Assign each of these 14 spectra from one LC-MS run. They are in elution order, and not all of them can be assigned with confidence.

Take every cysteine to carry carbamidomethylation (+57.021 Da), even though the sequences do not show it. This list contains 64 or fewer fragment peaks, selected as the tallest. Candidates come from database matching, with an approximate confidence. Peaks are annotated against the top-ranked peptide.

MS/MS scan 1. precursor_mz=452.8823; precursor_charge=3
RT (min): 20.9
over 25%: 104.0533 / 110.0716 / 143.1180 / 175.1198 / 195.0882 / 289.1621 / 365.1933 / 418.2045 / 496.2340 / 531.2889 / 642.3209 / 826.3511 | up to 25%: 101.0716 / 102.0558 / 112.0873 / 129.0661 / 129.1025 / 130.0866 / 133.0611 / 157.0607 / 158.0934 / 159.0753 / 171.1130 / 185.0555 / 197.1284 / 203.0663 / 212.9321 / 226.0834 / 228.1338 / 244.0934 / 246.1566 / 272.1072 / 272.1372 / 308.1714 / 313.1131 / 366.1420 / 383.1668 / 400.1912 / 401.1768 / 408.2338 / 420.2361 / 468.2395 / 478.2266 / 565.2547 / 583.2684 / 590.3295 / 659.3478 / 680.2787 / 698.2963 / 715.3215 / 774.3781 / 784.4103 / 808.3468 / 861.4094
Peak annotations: y(1) +R 175.1198; y(2) +N 289.1621; y(3) +E 418.2045; y(4) +I 531.2889; y(5) +Q 659.3478; y(6) +D 774.3781; y(7) +S 861.4094; b(2) +HG 195.0882; b(3) +L 308.1714; b(4) +G 365.1933; b(5) +M 496.2340; b(6) +S 583.2684; b(7) +D 698.2963; b(8) +Q 826.3511; y(1)-NH3 158.0934; y(2)-NH3 272.1372; y(3)-H2O 400.1912; y(3)-NH3 401.1768; y(5)-NH3 642.3209; b(5)-H2O 478.2266; b(6)-H2O 565.2547; b(7)-H2O 680.2787; b(8)-H2O 808.3468; a(5) 468.2395; internal-GL-CO 143.1180; internal-GL 171.1130; internal-SD-H2O 185.0555; internal-SD 203.0663; internal-GLG 228.1338; internal-DQ 244.0934; imm Q 101.0716; imm E 102.0558; imm M 104.0533; imm H 110.0716; imm R-NH3 112.0873
Peptide: HGLGMSDQIENR
How sure: 99%

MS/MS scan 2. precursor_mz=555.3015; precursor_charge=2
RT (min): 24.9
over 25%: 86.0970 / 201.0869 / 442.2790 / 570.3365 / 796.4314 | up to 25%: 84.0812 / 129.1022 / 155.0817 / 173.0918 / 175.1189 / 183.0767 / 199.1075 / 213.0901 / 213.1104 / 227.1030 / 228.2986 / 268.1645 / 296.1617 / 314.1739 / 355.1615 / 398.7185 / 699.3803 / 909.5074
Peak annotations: y(1) +R 175.1189; y(4) +PVA 442.2790; y(5) +Q 570.3365; y(6) +E 699.3803; y(7) +P 796.4314; y(7)++ 398.7185; y(8) +L 909.5074; b(2) +EA 201.0869; b(3) +L 314.1739; b(2)-H2O 183.0767; b(3)-H2O 296.1617; a(2) 173.0918; internal-PE-CO 199.1075; internal-PE 227.1030; internal-PVA 268.1645; internal-PEQ 355.1615; imm L/I 86.0970
Peptide: EALPEQPVAR
How sure: 99%

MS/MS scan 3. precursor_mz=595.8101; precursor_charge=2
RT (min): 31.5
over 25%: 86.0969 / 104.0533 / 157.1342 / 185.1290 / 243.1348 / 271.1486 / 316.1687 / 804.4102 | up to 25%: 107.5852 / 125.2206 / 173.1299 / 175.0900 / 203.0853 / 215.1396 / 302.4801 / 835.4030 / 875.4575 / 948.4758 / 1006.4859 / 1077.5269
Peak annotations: y(8) 804.4102; y(9) +A 875.4575; y(10) +M 1006.4859; y(11) +A 1077.5269; b(2) +LA 185.1290; b(3) +M 316.1687; a(2) 157.1342; internal-AM-CO 175.0900; internal-AM 203.0853; internal-LE-CO 215.1396; internal-LE 243.1348; imm L/I 86.0969; imm M 104.0533
Peptide: LAMAPGSSSLEK
How sure: 90%

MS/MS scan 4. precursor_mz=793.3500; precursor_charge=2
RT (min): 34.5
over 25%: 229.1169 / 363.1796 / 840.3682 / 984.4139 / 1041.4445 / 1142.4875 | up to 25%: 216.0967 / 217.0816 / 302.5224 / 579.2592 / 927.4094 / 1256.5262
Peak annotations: y(3) +GMR 363.1796; y(5) +SE 579.2592; y(8) +GGF 840.3682; y(9) +S 927.4094; y(10) +G 984.4139; y(11) +G 1041.4445; y(12) +T 1142.4875; y(13) +N 1256.5262; b(2) +LD 229.1169; internal-TN 216.0967; internal-DT 217.0816
Peptide: LDTNTGGSGGFSEGMR
How sure: 99%

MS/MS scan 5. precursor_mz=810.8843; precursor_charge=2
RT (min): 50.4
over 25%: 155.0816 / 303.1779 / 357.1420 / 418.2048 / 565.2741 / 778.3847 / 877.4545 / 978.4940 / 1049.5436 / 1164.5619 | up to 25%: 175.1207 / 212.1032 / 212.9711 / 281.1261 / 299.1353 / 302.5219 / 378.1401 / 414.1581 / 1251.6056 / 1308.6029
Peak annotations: y(1) +R 175.1207; y(3) +GA 303.1779; y(4) +D 418.2048; y(5) +F 565.2741; y(7) +NV 778.3847; y(8) +V 877.4545; y(9) +T 978.4940; y(10) +A 1049.5436; y(11) +D 1164.5619; y(12) +S 1251.6056; y(13) +G 1308.6029; internal-GP 155.0816; internal-GPG 212.1032; internal-SGPG 299.1353; internal-PGSD 357.1420
Peptide: ASGPGSDATVNVFDGAR
How sure: 99%

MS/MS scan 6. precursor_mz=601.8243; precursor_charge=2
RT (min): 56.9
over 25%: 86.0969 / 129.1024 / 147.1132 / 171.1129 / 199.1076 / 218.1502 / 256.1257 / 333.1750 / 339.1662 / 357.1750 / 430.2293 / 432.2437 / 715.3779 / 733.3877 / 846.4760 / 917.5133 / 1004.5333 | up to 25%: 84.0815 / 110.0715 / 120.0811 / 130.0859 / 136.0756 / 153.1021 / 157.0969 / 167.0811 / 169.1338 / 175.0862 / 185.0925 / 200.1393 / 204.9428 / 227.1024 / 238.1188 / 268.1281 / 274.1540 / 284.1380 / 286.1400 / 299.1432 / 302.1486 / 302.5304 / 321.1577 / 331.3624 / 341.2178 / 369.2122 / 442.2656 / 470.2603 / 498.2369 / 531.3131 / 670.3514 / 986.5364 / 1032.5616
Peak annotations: y(6) 733.3877; y(7) +L 846.4760; y(8) +A 917.5133; b(2) +VA 171.1129; b(3) +D 286.1400; b(4) +A 357.1750; b(5) +L 470.2603; y(6)-H2O 715.3779; b(2)-H2O 153.1021; b(3)-H2O 268.1281; b(4)-H2O 339.1662; a(5) 442.2656; imm L/I 86.0969
Peptide: VADALRVSSER
How sure: 80%
Lower-ranked matches: other [20%]

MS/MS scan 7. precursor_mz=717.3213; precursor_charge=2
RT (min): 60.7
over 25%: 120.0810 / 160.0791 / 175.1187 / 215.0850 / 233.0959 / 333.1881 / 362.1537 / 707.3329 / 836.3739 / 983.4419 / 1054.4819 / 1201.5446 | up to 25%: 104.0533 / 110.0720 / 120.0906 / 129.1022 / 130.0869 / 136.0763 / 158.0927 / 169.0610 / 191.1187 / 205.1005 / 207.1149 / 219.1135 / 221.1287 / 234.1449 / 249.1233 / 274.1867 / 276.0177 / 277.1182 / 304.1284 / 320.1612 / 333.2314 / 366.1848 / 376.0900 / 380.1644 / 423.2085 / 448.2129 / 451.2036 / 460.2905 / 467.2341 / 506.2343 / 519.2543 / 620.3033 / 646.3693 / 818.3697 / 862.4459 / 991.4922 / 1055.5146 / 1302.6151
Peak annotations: y(1) +R 175.1187; y(3) +GT 333.1881; y(4) +D 448.2129; y(5) +A 519.2543; y(6) +T 620.3033; y(7) +S 707.3329; y(8) +E 836.3739; y(9) +F 983.4419; y(10) +A 1054.4819; y(11) +F 1201.5446; y(12) +T 1302.6151; b(2) +MT 233.0959; b(3) +F 380.1644; b(4) +A 451.2036; y(1)-NH3 158.0927; y(8)-H2O 818.3697; b(2)-H2O 215.0850; b(3)-H2O 362.1537; a(2) 205.1005; a(4) 423.2085; internal-FA-CO 191.1187; internal-FA 219.1135; internal-TF-CO 221.1287; internal-TF 249.1233; internal-FE 277.1182; internal-TFA 320.1612; internal-FAF 366.1848; imm M 104.0533; imm F 120.0810
Peptide: MTFAFESTADGTR
How sure: 99%

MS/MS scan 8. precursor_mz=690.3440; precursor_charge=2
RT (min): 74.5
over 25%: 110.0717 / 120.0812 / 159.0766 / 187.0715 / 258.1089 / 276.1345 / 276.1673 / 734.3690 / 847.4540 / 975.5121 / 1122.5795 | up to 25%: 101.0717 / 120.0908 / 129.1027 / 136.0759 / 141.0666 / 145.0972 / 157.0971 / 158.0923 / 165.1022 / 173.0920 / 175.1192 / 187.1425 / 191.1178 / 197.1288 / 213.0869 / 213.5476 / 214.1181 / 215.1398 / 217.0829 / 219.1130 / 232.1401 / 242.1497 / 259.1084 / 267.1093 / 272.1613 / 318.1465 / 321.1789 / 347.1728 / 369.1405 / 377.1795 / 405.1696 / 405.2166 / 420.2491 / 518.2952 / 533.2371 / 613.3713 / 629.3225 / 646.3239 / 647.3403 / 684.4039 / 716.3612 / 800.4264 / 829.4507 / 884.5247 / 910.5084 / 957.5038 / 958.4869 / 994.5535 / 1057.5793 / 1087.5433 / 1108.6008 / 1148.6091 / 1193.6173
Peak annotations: y(1) +R 175.1192; y(2) +T 276.1673; y(4) +LE 518.2952; y(5) +E 647.3403; y(6) +S 734.3690; y(7) +L 847.4540; y(8) +Q 975.5121; y(9) +F 1122.5795; y(10) +A 1193.6173; b(2) +DA 187.0715; b(3) +A 258.1089; b(5) +FQ 533.2371; b(6) +L 646.3239; y(1)-NH3 158.0923; y(5)-H2O 629.3225; y(6)-H2O 716.3612; y(7)-H2O 829.4507; y(8)-H2O 957.5038; y(8)-NH3 958.4869; a(2) 159.0766; internal-AF-CO 191.1178; internal-SE 217.0829; internal-AF 219.1130; internal-QL 242.1497; internal-FQ 276.1345; internal-AFQ 347.1728; imm Q 101.0717; imm F 120.0812
Peptide: DAAFQLSELETR
How sure: 99%

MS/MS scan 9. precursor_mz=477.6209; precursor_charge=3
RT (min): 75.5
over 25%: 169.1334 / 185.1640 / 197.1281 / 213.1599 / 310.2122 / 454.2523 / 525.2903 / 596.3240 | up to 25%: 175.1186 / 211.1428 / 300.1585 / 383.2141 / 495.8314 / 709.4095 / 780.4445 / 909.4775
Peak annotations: y(1) +R 175.1186; y(3) +HA 383.2141; y(4) +A 454.2523; y(5) +A 525.2903; y(6) +A 596.3240; y(7) +L 709.4095; y(8) +A 780.4445; b(2) +IP 211.1428; b(3) +V 310.2122; internal-PV-CO 169.1334; internal-VI-CO 185.1640; internal-PV 197.1281; internal-VI 213.1599
Peptide: IPVIVEALAAAHAR
How sure: 99%

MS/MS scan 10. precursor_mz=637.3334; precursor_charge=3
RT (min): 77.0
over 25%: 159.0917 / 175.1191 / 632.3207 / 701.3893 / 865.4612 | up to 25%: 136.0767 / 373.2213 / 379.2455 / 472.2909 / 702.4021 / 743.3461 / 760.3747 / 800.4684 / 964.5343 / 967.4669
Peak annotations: y(1) +R 175.1191; y(3) +TP 373.2213; y(4) +V 472.2909; y(5) +C 632.3207; y(6) +Q 760.3747; b(8) 865.4612; b(9) +V 964.5343; y(6)-NH3 743.3461; imm W 159.0917
Peptide: IVGHPFVDVWQCVTPR
How sure: 90%

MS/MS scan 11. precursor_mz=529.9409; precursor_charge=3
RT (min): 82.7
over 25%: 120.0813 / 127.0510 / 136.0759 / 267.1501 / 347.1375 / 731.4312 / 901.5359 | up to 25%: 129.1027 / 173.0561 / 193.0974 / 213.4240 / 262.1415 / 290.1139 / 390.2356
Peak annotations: y(2) +DK 262.1415; y(3) +K 390.2356; y(6) +ELV 731.4312; y(8) +GI 901.5359; b(2) +GD 173.0561; y(1)-H2O 129.1027; imm F 120.0813; imm Y 136.0759
Peptide: GDGYFFGIELVKDK
How sure: 90%

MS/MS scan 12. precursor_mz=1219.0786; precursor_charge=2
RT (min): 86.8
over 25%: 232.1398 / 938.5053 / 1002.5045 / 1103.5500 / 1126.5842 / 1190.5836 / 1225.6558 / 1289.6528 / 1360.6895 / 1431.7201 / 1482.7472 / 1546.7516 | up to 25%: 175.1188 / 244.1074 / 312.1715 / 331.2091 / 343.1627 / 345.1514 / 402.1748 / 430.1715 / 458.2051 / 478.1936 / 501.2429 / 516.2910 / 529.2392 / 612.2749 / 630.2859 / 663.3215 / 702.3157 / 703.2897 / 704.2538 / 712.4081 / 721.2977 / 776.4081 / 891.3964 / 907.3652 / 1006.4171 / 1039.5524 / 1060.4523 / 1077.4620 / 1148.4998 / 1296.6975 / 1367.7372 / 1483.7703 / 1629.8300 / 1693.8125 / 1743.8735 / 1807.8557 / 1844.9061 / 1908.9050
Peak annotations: y(1) +R 175.1188; y(2) +G 232.1398; y(3) +V 331.2091; y(5) +GQ 516.2910; y(6) +M[Oxidation] 663.3215; y(7) +L 776.4081; y(9) +PE 1002.5045; y(10) +T 1103.5500; y(11) +S 1190.5836; y(12) +V 1289.6528; y(13) +A 1360.6895; y(14) +A 1431.7201; y(15) +D 1546.7516; y(16) +F 1693.8125; y(17) +N 1807.8557; y(18) +T 1908.9050; b(4) 343.1627; b(5) +W 529.2392; b(6) +T 630.2859; b(8) +NF 891.3964; b(9) +D 1006.4171; b(10) +A 1077.4620; b(11) +A 1148.4998; y(7)-CH4SO 712.4081; y(9)-CH4SO 938.5053; y(10)-CH4SO 1039.5524; y(11)-CH4SO 1126.5842; y(12)-CH4SO 1225.6558; y(13)-CH4SO 1296.6975; y(15)-CH4SO 1482.7472; y(16)-CH4SO 1629.8300; y(17)-CH4SO 1743.8735; y(18)-CH4SO 1844.9061; b(6)-H2O 612.2749; a(5) 501.2429; internal-GW 244.1074; internal-WTN 402.1748; internal-ADGW 430.1715; internal-TNFD 478.1936
Peptide: VADGWTNFDAAVSTPELM[Oxidation]GQVGR
How sure: 99%

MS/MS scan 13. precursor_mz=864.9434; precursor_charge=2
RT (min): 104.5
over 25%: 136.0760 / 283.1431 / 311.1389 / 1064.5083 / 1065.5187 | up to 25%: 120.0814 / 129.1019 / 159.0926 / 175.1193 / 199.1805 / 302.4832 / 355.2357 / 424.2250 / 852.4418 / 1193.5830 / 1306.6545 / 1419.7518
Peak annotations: y(1) +R 175.1193; y(7) 852.4418; y(9) +PD 1064.5083; b(2) +YF 311.1389; b(3) +I 424.2250; a(2) 283.1431; internal-IIQ 355.2357; imm F 120.0814; imm Y 136.0760; imm W 159.0926
Peptide: YFIIQPDLASWGYR
How sure: 90%

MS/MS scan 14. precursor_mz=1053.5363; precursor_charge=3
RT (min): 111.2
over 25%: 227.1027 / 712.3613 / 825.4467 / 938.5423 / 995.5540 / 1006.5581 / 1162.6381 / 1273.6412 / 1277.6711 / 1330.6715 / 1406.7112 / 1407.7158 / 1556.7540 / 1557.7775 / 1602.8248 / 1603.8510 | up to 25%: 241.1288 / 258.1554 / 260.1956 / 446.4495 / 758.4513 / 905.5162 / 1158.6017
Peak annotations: y(2) +IK 260.1956; y(7) 758.4513; y(8) +F 905.5162; y(9) +T 1006.5581; y(11) +GV 1162.6381; y(12) +D 1277.6711; y(13) +E 1406.7112; y(15) +PV 1602.8248; b(2) +TR 258.1554; b(6) 712.3613; b(7) +I 825.4467; b(8) +I 938.5423; b(9) +G 995.5540; b(10) +Y 1158.6017; b(11) +D 1273.6412; b(12) +G 1330.6715; b(14) +PE 1556.7540; b(2)-NH3 241.1288; internal-PE 227.1027
Peptide: TRPDLEIIGYDGPEPVEDGVTFAENALIK
How sure: 99%

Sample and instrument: The material is from Microbacterium sp. Sample details: strain: HG3. Enzyme: trypsin. Which instrument? Q Exactive HF.